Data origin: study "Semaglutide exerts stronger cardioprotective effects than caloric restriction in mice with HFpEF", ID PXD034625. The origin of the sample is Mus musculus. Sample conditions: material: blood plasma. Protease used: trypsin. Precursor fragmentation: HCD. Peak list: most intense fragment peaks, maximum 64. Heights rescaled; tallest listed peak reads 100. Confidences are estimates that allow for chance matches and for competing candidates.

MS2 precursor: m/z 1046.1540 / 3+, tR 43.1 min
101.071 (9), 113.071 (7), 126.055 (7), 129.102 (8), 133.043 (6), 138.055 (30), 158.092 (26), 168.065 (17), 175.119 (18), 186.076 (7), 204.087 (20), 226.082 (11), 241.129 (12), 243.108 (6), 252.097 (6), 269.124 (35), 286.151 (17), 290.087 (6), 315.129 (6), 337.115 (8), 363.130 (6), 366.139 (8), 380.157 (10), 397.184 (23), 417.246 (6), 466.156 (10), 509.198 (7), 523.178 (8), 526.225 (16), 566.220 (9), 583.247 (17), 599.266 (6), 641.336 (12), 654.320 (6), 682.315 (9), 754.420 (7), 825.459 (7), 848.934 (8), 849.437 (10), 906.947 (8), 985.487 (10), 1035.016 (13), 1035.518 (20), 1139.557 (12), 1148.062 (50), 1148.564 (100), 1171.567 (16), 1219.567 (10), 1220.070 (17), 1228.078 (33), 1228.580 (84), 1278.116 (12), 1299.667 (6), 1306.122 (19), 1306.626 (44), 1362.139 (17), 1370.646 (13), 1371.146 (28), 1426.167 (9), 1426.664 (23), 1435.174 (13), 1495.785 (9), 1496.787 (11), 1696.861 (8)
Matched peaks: 175.119 (y1) | 417.246 (y3) | 641.336 (y5) | 754.420 (y6) | 825.459 (y7) | 985.487 (y8) | 1171.567 (y9) | 1299.667 (y10) | 1495.785 (y12) | 1696.861 (y14) | 848.934 (y14++) | 1035.016 (y18++) | 1148.062 (y20++) | 1228.078 (y21++) | 1306.122 (y23++) | 1370.646 (y24++) | 269.124 (b2) | 397.184 (b3) | 526.225 (b4) | 583.247 (b5) | 682.315 (b6) | 158.092 (y1-NH3) | 286.151 (y2-H2O) | 1139.557 (y20-NH3++) | 1219.567 (y21-NH3++) | 1362.139 (y24-NH3++) | 1426.167 (y25-NH3++) | 252.097 (b2-NH3) | 380.157 (b3-NH3) | 509.198 (b4-NH3) | 566.220 (b5-NH3) | 113.071 (a1) | 241.129 (a2) | 654.320 (a6) | 315.129 (internal QEG) | 599.266 (internal PEGSID) | 101.071 (Q immonium) | 133.043 (C(cam) immonium) | 849.437 (y14++ 13C) | 1035.518 (y18++ 13C) | 1148.564 (y20++ 13C) | 1220.070 (y21-NH3++ 13C) | 1228.580 (y21++ 13C) | 1306.626 (y23++ 13C) | 1371.146 (y24++ 13C) | 1426.664 (y25-NH3++ 13C) | 1496.787 (y12 13C)
Candidates:
* [+26.0157]-NQQEGVC[+57.0215]PEGSIDNSPVKWC[+57.0215]ALSHLER	0.75
Observed mass: 3135.440 Da